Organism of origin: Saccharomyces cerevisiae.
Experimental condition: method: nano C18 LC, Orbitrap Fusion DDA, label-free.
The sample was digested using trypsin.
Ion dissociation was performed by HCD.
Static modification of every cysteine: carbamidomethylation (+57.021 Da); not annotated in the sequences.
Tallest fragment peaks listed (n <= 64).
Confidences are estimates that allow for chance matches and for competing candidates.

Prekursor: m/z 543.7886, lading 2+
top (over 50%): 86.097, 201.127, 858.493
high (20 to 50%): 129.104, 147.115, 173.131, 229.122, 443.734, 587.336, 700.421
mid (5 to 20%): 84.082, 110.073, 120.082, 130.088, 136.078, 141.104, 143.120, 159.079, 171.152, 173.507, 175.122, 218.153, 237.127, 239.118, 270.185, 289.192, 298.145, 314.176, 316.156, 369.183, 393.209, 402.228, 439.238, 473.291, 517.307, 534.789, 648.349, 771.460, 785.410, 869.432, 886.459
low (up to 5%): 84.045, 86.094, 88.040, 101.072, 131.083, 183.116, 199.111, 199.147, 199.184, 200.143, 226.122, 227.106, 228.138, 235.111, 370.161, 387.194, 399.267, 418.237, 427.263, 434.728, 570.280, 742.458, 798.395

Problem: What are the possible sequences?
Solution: SLTHMVEAAK
Confidence: very strong, 99%

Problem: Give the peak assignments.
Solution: 84.045 -> imm(E-H2O); 84.082 -> imm(K-NH3); 86.097 -> imm(L/I); 110.073 -> imm(H); 129.104 -> y1-H2O+; 130.088 -> y1-NH3+; 147.115 -> y1+; 173.131 -> a2+; 183.116 -> b2-H2O+; 200.143 -> y2-H2O+; 201.127 -> b2+; 218.153 -> y2+; 229.122 -> int. VE; 239.118 -> int. TH; 289.192 -> y3+; 370.161 -> int. THM; 393.209 -> y7++; 418.237 -> y4+; 434.728 -> y8-H2O++; 439.238 -> b4+; 443.734 -> y8++; 517.307 -> y5+; 534.789 -> precursor-H2O++; 570.280 -> b5+; 648.349 -> y6+; 785.410 -> y7+; 798.395 -> b7+; 869.432 -> b8+; 886.459 -> y8+

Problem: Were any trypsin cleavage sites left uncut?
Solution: No, none.

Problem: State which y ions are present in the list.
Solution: y1, y2, y3, y4, y5, y6, y7 and y8.